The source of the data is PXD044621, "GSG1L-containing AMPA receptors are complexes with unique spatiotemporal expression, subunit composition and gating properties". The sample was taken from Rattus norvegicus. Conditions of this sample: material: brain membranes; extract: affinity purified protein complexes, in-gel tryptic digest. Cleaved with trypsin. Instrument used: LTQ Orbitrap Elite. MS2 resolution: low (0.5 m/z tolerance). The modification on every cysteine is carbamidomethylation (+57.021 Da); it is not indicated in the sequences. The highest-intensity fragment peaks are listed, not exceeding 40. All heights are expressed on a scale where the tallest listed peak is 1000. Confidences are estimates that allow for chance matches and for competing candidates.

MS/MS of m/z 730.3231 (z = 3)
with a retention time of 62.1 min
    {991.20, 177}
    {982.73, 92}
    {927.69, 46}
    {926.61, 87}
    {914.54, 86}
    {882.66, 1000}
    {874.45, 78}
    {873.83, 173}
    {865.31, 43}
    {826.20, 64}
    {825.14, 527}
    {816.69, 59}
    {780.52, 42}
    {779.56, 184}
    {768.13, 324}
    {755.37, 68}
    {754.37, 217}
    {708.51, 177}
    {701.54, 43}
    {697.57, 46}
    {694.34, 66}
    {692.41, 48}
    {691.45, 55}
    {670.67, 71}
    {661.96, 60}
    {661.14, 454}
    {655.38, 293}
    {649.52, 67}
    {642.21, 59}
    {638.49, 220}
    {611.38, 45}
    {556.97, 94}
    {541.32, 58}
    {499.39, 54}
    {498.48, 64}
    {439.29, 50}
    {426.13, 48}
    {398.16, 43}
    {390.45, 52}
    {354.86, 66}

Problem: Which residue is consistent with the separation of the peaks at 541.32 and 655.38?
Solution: For a gap of 114.06, the match is asparagine (N), with residue mass 114.04.

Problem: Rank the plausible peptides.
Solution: [Gln->pyro-Glu]-QPGCDNVCYDAFAPLSHVR
ID confidence: 99%

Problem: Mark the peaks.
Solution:
* 354.86 = y6^2
* 390.45 = y7^2
* 498.48 = y4
* 541.32 = b5
* 556.97 = y10^2
* 611.38 = y5
* 638.49 = y11^2
* 655.38 = b6
* 661.14 = y17^3
* 691.45 = y6-NH3
* 708.51 = y6
* 754.37 = b7
* 755.37 = b7 13C
* 768.13 = y13^2
* 779.56 = y7
* 780.52 = y7 13C
* 825.14 = y14^2
* 882.66 = y15^2
* 914.54 = b8
* 926.61 = y8
* 927.69 = y8 13C
* 991.20 = y17^2

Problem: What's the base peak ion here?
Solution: m/z: 882.66 | Ion: y15^2 | Description: the last 15 residues (DNVCYDAFAPLSHVR), charge 2+

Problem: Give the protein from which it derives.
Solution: Gap junction gamma-2 protein (Gjc2, Q80XF7), residues 60 to 78 (other genes whose proteins hold it: 1).

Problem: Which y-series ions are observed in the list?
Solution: y4, y5, y6, y7, y8, y10, y11, y13, y14, y15 and y17.

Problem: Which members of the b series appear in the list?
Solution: b5, b6, b7 and b8.